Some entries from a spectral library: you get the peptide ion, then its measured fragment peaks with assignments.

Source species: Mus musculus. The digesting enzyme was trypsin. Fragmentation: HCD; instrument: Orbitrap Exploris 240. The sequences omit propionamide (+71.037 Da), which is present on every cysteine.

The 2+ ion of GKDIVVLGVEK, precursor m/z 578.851
#1 pic 971.572 / 6064 "y9"
#2 pic 879.473 / 304
#3 pic 858.477 / 1190
#4 pic 856.555 / 2097 "y8"
#5 pic 782.481 / 473 "b8"
#6 pic 743.466 / 4014 "y7"
#7 pic 729.424 / 634
#8 pic 725.452 / 401 "b7"
#9 pic 705.365 / 488
#10 pic 686.850 / 496
#11 pic 644.397 / 2175 "y6"
#12 pic 616.346 / 676
#13 pic 612.373 / 581 "b6"
#14 pic 597.361 / 684
#15 pic 561.267 / 441
#16 pic 550.336 / 517 "y10++"
#17 pic 545.329 / 2058 "y5"
#18 pic 513.305 / 540 "b5"
#19 pic 433.032 / 294
#20 pic 432.245 / 1636 "y4"
#21 pic 427.256 / 392 "int DIVV"
#22 pic 414.235 / 1189 "b4"
#23 pic 400.224 / 357
#24 pic 396.224 / 406 "b4-H2O"
#25 pic 386.238 / 905 "a4"
#26 pic 385.210 / 324
#27 pic 375.224 / 463 "y3"
#28 pic 369.252 / 385 "int VVLG"
#29 pic 355.075 / 314
#30 pic 328.188 / 406 "int DIV"
#31 pic 301.152 / 2737 "b3"
#32 pic 299.210 / 374
#33 pic 288.203 / 518
#34 pic 283.141 / 1124 "b3-H2O"
#35 pic 276.156 / 687 "y2"
#36 pic 266.114 / 323
#37 pic 258.146 / 523 "y2-H2O"
#38 pic 244.166 / 1454
#39 pic 227.176 / 397
#40 pic 225.701 / 1224
#41 pic 201.123 / 290
#42 pic 200.852 / 281
#43 pic 187.497 / 247
#44 pic 187.146 / 269
#45 pic 186.124 / 4717 "b2"
#46 pic 185.166 / 384
#47 pic 175.120 / 697
#48 pic 171.113 / 449 "int LG"
#49 pic 169.098 / 1006 "b2-NH3"
#50 pic 157.098 / 293 "int GV"
#51 pic 147.113 / 1863 "y1"
#52 pic 143.119 / 297 "int LG-CO"
#53 pic 141.103 / 781
#54 pic 136.076 / 974
#55 pic 130.087 / 905 "y1-NH3"
#56 pic 129.115 / 301
#57 pic 129.102 / 10000 "y1-H2O"
#58 pic 129.068 / 290
P(correct): 0.99

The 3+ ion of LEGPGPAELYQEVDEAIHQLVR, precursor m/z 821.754
#1 pic 1179.634 / 3616 "y10"
#2 pic 1111.561 / 3938
#3 pic 1111.083 / 3970 "y20++"
#4 pic 1083.070 / 3676
#5 pic 1080.575 / 9505 "y9"
#6 pic 1035.484 / 3119
#7 pic 1035.057 / 3801
#8 pic 1034.521 / 7408
#9 pic 1034.032 / 5083 "y18++"
#10 pic 1005.510 / 4860 "y17++"
#11 pic 965.538 / 4591 "y8"
#12 pic 873.479 / 3503
#13 pic 856.945 / 4738 "y14++"
#14 pic 811.929 / 3290
#15 pic 800.417 / 4828 "y13++"
#16 pic 741.048 / 7502 "y20+++"
#17 pic 722.037 / 10000 "y19+++"
#18 pic 671.016 / 7531
#19 pic 670.681 / 5072
#20 pic 652.389 / 6525 "y5"
#21 pic 515.336 / 3991 "y4"
#22 pic 483.276 / 3516 "y8++"
#23 pic 326.699 / 3948 "y5++"
#24 pic 243.133 / 4422 "b2"
#25 pic 226.123 / 3037
#26 pic 215.139 / 8148 "a2"
#27 pic 201.125 / 3708
#28 pic 200.140 / 3516
#29 pic 193.833 / 2748
#30 pic 190.105 / 2159
#31 pic 185.166 / 2457
#32 pic 175.120 / 8543 "y1"
#33 pic 173.129 / 3169
P(correct): 0.99